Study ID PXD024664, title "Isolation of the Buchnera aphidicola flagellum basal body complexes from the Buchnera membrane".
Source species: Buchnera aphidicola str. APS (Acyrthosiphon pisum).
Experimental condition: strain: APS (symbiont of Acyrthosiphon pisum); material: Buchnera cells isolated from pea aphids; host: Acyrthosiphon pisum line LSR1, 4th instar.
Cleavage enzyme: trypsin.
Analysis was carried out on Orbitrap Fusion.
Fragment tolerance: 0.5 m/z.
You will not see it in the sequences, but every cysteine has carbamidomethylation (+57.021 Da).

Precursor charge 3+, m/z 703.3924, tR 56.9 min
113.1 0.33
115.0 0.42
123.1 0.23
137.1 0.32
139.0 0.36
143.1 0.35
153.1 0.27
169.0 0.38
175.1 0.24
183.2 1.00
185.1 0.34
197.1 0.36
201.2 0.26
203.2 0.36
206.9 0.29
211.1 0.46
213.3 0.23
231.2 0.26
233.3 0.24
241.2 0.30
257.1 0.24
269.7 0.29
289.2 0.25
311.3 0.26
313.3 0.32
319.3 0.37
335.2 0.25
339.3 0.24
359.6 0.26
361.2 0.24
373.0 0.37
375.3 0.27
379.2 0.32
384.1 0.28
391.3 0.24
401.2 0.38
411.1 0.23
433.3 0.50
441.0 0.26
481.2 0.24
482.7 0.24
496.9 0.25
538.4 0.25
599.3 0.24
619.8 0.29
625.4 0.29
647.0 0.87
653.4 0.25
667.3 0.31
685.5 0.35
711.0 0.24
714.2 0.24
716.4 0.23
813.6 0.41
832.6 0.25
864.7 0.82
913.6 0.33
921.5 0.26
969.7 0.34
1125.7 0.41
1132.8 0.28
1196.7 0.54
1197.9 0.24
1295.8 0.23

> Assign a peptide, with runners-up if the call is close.
AVPITEAMVAIVLM(ox)DHLLR, probability 0.99

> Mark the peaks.
143.1 = a2; 153.1 = b2-H2O; 175.1 = y1; 201.2 = y3^2; 269.7 = y4^2; 401.2 = y3; 538.4 = y4; 599.3 = y10^2; 647.0 = y17^3; 653.4 = y5; 714.2 = y12^2; 813.6 = b8; 864.7 = y15^2; 913.6 = y7; 921.5 = y16^2; 969.7 = y17^2; 1125.7 = y9; 1196.7 = y10; 1197.9 = y10 M+1; 1295.8 = y11